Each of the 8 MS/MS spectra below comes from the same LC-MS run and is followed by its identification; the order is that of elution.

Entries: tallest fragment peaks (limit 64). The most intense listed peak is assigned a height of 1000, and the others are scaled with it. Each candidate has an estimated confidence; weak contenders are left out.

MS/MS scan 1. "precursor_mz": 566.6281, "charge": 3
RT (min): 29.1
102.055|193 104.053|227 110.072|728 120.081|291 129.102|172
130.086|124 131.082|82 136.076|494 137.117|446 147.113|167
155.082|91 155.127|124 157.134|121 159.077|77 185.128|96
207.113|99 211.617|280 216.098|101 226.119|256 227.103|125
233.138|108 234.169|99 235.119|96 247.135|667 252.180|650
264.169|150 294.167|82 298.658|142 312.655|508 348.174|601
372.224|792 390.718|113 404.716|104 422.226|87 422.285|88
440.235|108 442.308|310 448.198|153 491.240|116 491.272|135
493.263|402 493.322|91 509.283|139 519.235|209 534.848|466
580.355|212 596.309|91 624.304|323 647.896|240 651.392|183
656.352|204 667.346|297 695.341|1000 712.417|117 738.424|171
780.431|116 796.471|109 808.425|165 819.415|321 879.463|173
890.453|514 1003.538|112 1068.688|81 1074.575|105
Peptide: RHQAMAIAYFHPQK (99%)
Mods: none; Intensity explained: 69%; Bond coverage: 11 of 13; Order not shown by the fragments: R1-H2, P12-Q13
Fragment annotation: immonium M = 104.05 | immonium H = 110.07 | immonium F = 120.08 | y1-H2O+ = 129.10 | y1-NH3+ = 130.09 | immonium Y = 136.08 | y1+ = 147.11 | int(AI-CO) = 157.13 | int(AI) = 185.13 | b3++ = 211.62 | int(PQ) = 226.12 | int(HP) = 235.12 | b4++ = 247.14 | b2+ = 294.17 | b5++ = 312.66 | b6++ = 348.17 | y3+ = 372.22 | b7++ = 404.72 | b3+ = 422.23 | b8++ = 440.24 | int(YFH) = 448.20 | y4-H2O+ = 491.27 | b4+ = 493.26 | y4+ = 509.28 | int(AYFH) = 519.24 | a5+ = 596.31 | b5+ = 624.30 | y5+ = 656.35 | a6+ = 667.35 | b6+ = 695.34 | a7+ = 780.43 | b7+ = 808.43 | y6+ = 819.42 | b8+ = 879.46 | y7+ = 890.45 | y8+ = 1003.54 | y9+ = 1074.58

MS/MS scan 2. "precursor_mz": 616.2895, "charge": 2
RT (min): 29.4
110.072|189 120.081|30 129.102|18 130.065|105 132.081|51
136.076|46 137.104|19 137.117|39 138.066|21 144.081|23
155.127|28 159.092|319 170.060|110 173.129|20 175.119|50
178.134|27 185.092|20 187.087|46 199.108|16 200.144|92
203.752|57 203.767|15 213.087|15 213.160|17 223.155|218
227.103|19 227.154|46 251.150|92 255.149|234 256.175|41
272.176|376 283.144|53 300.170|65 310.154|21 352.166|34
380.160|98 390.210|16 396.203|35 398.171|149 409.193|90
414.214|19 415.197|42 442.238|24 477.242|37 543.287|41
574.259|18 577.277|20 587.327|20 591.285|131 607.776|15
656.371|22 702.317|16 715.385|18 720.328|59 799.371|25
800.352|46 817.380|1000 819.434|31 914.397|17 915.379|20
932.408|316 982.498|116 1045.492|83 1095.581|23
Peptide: WLDPENSTNR (99%)
Mods: none; Intensity explained: 55%; Bond coverage: 8 of 9; Order not shown by the fragments: T8-N9
Fragment annotation: immonium W = 159.09 | y1+ = 175.12 | int(DP-CO) = 185.09 | int(PE-CO) = 199.11 | int(DP) = 213.09 | int(PE) = 227.10 | a2+ = 272.18 | b2+ = 300.17 | y3+ = 390.21 | y7++ = 409.19 | b3+ = 415.20 | y4+ = 477.24 | y5-NH3+ = 574.26 | y5+ = 591.29 | precursor-NH3++ = 607.78 | y6-H2O+ = 702.32 | y6+ = 720.33 | y7-H2O+ = 799.37 | y7-NH3+ = 800.35 | y7+ = 817.38 | y8-H2O+ = 914.40 | y8-NH3+ = 915.38 | y8+ = 932.41 | y9+ = 1045.49

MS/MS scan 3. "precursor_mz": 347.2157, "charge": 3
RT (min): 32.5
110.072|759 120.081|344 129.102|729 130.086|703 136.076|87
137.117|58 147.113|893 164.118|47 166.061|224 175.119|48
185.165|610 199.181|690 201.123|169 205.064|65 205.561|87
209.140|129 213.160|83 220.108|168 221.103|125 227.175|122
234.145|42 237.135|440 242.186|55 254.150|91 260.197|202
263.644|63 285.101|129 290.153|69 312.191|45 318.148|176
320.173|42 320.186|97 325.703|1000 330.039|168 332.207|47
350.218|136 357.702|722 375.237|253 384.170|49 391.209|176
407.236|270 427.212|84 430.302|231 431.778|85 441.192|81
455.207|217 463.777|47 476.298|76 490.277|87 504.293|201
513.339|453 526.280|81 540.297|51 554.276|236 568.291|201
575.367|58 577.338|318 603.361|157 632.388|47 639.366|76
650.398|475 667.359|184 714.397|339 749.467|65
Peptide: LLVHM(ox)GLLK (99%)
Mods: oxidation on M5; Intensity explained: 67%; Bond coverage: 8 of 8; Order not shown by the fragments: none
Fragment annotation: immonium H = 110.07 | y1-H2O+ = 129.10 | y1-NH3+ = 130.09 | y1+ = 147.11 | a2+ = 199.18 | b2+ = 227.18 | y2-H2O+ = 242.19 | y2+ = 260.20 | int(M(ox)GL) = 318.15 | y6-CH4SO++ = 325.70 | int(LVH) = 350.22 | y6++ = 357.70 | y7-CH4SO++ = 375.24 | int(VHM(ox)) = 384.17 | y7++ = 407.24 | y4+ = 430.30 | y8-CH4SO++ = 431.78 | int(VHM(ox)G) = 441.19 | int(HM(ox)GL) = 455.21 | y8++ = 463.78 | y5-CH4SO+ = 513.34 | y5+ = 577.34 | b6-CH4SO+ = 603.36 | a6+ = 639.37 | y6-CH4SO+ = 650.40 | b6+ = 667.36 | y6+ = 714.40 | y7-CH4SO+ = 749.47

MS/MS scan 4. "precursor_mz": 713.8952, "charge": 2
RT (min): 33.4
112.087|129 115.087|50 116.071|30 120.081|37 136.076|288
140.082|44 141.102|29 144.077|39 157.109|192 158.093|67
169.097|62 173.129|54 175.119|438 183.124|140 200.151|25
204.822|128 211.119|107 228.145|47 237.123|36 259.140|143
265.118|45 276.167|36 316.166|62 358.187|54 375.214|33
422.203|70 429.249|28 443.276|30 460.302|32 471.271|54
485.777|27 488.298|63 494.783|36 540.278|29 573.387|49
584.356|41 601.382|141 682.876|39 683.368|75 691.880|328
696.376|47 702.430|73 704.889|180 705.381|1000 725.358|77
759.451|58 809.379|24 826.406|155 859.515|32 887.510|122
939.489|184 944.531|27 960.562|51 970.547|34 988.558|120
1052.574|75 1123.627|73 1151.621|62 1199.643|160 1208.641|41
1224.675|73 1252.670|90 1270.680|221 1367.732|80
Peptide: RAFIITGQTYTR (99%)
Mods: none; Intensity explained: 79%; Bond coverage: 11 of 11; Order not shown by the fragments: none
Fragment annotation: immonium R-NH3 = 112.09 | immonium F = 120.08 | immonium Y = 136.08 | y1-H2O+ = 157.11 | y1-NH3+ = 158.09 | y1+ = 175.12 | a2+ = 200.15 | b2-NH3+ = 211.12 | b2+ = 228.15 | int(TY-CO) = 237.12 | y2-NH3+ = 259.14 | int(TY) = 265.12 | y2+ = 276.17 | b3-NH3+ = 358.19 | b3+ = 375.21 | y3-NH3+ = 422.20 | a4+ = 460.30 | b4-NH3+ = 471.27 | b9-H2O++ = 485.78 | b4+ = 488.30 | b9++ = 494.78 | y4+ = 540.28 | a5+ = 573.39 | b5-NH3+ = 584.36 | b5+ = 601.38 | b6+ = 702.43 | precursor-H2O++ = 704.89 | precursor-NH3++ = 705.38 | y6+ = 725.36 | b7+ = 759.45 | y7-NH3+ = 809.38 | y7+ = 826.41 | a8+ = 859.52 | b8+ = 887.51 | y8+ = 939.49 | a9+ = 960.56 | b9-H2O+ = 970.55 | b9+ = 988.56 | y9+ = 1052.57 | a10+ = 1123.63 | b10+ = 1151.62 | y10+ = 1199.64 | a11+ = 1224.68 | b11+ = 1252.67 | y11+ = 1270.68

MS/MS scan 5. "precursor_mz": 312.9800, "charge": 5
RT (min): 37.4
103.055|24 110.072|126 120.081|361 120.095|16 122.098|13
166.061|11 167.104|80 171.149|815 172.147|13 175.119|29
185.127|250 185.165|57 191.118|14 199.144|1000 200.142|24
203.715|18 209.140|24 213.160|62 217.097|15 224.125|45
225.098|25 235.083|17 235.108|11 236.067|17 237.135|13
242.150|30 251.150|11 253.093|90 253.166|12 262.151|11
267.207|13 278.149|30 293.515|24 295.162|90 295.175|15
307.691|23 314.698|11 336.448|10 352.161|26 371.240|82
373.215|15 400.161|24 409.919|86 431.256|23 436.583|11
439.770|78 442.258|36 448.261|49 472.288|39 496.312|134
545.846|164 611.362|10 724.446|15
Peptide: AFDHVLHLRPLSR (99%)
Mods: none; Intensity explained: 31%; Bond coverage: 10 of 12; Order not shown by the fragments: A1-F2, P10-L11
Fragment annotation: immonium H = 110.07 | immonium F = 120.08 | y1+ = 175.12 | a2+ = 191.12 | y2+ = 262.15 | y7+++ = 293.52 | y5++ = 314.70 | int(DHV) = 352.16 | y6++ = 371.24 | int(FDH) = 400.16 | y10+++ = 409.92 | y7-NH3++ = 431.26 | y7++ = 439.77 | y11+++ = 448.26 | y4+ = 472.29 | y8++ = 496.31 | y9++ = 545.85 | y5-NH3+ = 611.36 | y6-NH3+ = 724.45

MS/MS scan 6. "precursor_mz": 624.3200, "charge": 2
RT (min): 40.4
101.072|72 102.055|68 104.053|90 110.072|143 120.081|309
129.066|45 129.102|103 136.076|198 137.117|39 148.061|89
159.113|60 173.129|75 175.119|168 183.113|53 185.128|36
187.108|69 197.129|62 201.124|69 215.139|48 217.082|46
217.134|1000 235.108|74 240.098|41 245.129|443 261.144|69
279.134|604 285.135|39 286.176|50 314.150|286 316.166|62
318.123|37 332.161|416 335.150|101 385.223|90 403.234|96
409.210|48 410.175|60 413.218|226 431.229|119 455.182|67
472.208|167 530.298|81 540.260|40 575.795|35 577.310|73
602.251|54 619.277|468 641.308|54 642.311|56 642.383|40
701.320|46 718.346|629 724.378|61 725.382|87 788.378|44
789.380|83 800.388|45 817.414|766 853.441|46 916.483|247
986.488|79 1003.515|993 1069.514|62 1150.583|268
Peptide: PFSVVVFHC(cam)R (99%)
Mods: carbamidomethylation on C9; Intensity explained: 74%; Bond coverage: 9 of 9; Order not shown by the fragments: none
Fragment annotation: immonium H = 110.07 | immonium F = 120.08 | int(SV-CO) = 159.11 | y1+ = 175.12 | int(SV) = 187.11 | a2+ = 217.13 | int(FS) = 235.11 | b2+ = 245.13 | int(FH) = 285.14 | int(SVV) = 286.18 | b3-H2O+ = 314.15 | y2-NH3+ = 318.12 | b3+ = 332.16 | y2+ = 335.15 | a4+ = 403.23 | y6++ = 409.21 | b4-H2O+ = 413.22 | b4+ = 431.23 | y3-NH3+ = 455.18 | y3+ = 472.21 | b5+ = 530.30 | y9++ = 575.80 | y4-NH3+ = 602.25 | y4+ = 619.28 | y5-NH3+ = 701.32 | y5+ = 718.35 | y6-NH3+ = 800.39 | y6+ = 817.41 | y7+ = 916.48 | y8-NH3+ = 986.49 | y8+ = 1003.52 | y9+ = 1150.58

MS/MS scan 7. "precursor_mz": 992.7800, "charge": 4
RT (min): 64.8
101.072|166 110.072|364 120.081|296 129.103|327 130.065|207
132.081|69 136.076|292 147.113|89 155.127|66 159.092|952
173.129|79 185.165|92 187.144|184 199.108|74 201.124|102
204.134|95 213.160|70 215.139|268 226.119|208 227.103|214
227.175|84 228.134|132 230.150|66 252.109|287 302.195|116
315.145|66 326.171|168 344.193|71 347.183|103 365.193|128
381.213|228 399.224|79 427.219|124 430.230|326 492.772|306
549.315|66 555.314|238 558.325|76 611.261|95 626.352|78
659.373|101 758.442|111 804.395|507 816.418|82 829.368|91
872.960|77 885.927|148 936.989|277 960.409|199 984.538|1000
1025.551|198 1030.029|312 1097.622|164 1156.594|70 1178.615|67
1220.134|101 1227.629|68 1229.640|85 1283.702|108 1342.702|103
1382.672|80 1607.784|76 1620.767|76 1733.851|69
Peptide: KNTPFLYDLVMTHALQWPSLTVQWLPEVTKPEGK isolated at M+1 (90%)
Mods: none; Intensity explained: 73%; Bond coverage: 15 of 33; Order not shown by the fragments: K1-T3, P4-A14, P18-L20, T21-Q23, P26-E27, P31-E32
Fragment annotation: immonium Q = 101.07 | immonium H = 110.07 | immonium F = 120.08 | y1-H2O+ = 129.10 | immonium Y = 136.08 | y1+ = 147.11 | immonium W = 159.09 | int(SL-CO) = 173.13 | int(LV-CO) = 185.17 | int(LT-CO) = 187.14 | int(TP) = 199.11 | int(SL) = 201.12 | y2+ = 204.13 | int(LV) = 213.16 | int(LT) = 215.14 | b2-NH3+ = 226.12 | int(PE) = 227.10 | int(VQ) = 228.13 | int(TK) = 230.15 | int(QW) = 315.15 | int(PEV) = 326.17 | b3+ = 344.19 | int(PSLT) = 399.22 | int(PEVT) = 427.22 | y4+ = 430.23 | y9++ = 492.77 | y10++ = 549.32 | int(PEVTK) = 555.31 | y5+ = 558.33 | int(PSLTVQ) = 626.35 | y6+ = 659.37 | y7+ = 758.44 | b14++ = 816.42 | b15++ = 872.96 | b16++ = 936.99 | y9+ = 984.54 | b17++ = 1030.03 | y10+ = 1097.62 | b20++ = 1178.62 | b21-H2O++ = 1220.13 | y11+ = 1283.70 | b23++ = 1342.70

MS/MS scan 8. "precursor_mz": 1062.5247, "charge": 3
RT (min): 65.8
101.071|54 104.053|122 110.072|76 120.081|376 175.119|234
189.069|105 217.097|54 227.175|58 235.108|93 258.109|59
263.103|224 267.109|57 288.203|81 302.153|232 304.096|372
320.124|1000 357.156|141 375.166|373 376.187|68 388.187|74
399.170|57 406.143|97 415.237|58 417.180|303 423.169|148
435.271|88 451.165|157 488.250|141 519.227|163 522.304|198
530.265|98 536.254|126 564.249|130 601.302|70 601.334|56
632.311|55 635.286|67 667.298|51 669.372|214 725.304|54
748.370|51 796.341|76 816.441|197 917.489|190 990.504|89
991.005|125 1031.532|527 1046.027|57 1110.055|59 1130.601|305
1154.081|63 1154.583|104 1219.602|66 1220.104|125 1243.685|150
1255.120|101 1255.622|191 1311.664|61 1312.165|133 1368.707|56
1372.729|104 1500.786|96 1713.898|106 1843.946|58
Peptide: FDGMLLAMAQQHEGGVQELVNTFFSFLR (99%)
Mods: none; Intensity explained: 81%; Bond coverage: 21 of 27; Order not shown by the fragments: F1-D2, A9-Q11, H12-E13, G14-V16
Fragment annotation: immonium Q = 101.07 | immonium M = 104.05 | immonium H = 110.07 | immonium F = 120.08 | y1+ = 175.12 | int(GM) = 189.07 | int(LL) = 227.18 | a2+ = 235.11 | int(QE) = 258.11 | b2+ = 263.10 | int(HE) = 267.11 | y2+ = 288.20 | int(GML) = 302.15 | int(DGM) = 304.10 | b3+ = 320.12 | int(GMLL) = 415.24 | int(DGML) = 417.18 | a4+ = 423.17 | y3+ = 435.27 | b4+ = 451.17 | y4+ = 522.30 | a5+ = 536.25 | b5+ = 564.25 | y5+ = 669.37 | b7+ = 748.37 | y6+ = 816.44 | y7+ = 917.49 | y17++ = 990.50 | y17++ isotope = 991.01 | y8+ = 1031.53 | y18-NH3++ = 1046.03 | y19-NH3++ = 1110.06 | y9+ = 1130.60 | y20++ = 1154.08 | y20++ isotope = 1154.58 | y21++ = 1219.60 | y21++ isotope = 1220.10 | y10+ = 1243.69 | y22++ = 1255.12 | y22++ isotope = 1255.62 | y23++ = 1311.66 | y23++ isotope = 1312.17 | y11+ = 1372.73 | y12+ = 1500.79 | y15+ = 1713.90

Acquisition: The sample was prepared from Homo sapiens. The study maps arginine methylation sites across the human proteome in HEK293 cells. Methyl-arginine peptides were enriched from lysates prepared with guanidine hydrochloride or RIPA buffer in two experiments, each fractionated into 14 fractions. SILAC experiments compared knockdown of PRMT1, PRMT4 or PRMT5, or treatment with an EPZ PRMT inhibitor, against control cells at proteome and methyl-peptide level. Experimental condition: strain: HEK293; material: cells; method: SILAC labelling; fraction: 13. The proteins were cleaved with trypsin. Fragmentation = HCD.